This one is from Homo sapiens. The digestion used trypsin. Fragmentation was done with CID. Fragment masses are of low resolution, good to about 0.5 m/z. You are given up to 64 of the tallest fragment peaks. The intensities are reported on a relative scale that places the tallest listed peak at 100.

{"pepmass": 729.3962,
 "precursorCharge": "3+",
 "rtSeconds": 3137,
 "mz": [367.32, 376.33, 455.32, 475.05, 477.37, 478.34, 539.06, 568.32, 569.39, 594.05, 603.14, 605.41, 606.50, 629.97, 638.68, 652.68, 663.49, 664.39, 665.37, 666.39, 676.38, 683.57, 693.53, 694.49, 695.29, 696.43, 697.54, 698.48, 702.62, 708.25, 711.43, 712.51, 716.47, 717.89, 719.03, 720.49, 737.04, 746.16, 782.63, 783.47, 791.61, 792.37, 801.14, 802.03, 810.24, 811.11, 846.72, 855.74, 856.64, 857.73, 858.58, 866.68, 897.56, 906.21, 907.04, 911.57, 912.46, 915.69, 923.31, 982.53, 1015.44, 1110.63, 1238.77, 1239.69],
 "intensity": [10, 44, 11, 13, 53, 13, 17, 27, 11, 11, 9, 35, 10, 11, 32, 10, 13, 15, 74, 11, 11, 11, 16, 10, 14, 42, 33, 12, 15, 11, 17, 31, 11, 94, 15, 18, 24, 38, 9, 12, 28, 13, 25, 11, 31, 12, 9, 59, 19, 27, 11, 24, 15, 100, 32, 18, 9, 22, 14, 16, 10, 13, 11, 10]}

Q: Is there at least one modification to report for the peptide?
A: Yes, it bears a TMT 6/10/11-plex tag on K19.

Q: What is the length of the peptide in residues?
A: Its length is 19 residues.

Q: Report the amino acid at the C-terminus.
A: Lysine [K].

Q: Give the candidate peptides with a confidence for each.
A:
- AAAQLLQSQAQQSGAQQTK[TMT6plex]	almost certain, 99%

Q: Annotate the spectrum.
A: [(367.32, "y4(2+)"), (376.33, "y1"), (455.32, "b5"), (475.05, "y7(2+)"), (477.37, "y2"), (478.34, "y2 13C"), (539.06, "y8(2+)"), (568.32, "b6"), (569.39, "b6 13C"), (603.14, "y9(2+)"), (605.41, "y3"), (606.50, "y3 13C"), (638.68, "y10(2+)"), (663.49, "b13(2+)"), (696.43, "b7"), (702.62, "y11(2+)"), (716.47, "y4-17"), (746.16, "y12(2+)"), (783.47, "b8"), (791.61, "b16(2+)"), (810.24, "y13(2+)"), (855.74, "b17(2+)"), (866.68, "y14(2+)"), (906.21, "b18(2+)"), (911.57, "b9"), (912.46, "b9 13C"), (923.31, "y15(2+)"), (982.53, "b10"), (1110.63, "b11"), (1238.77, "b12"), (1239.69, "b12 13C")]

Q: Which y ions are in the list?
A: y1, y2, y3, y4, y7, y8, y9, y10, y11, y12, y13, y14 and y15.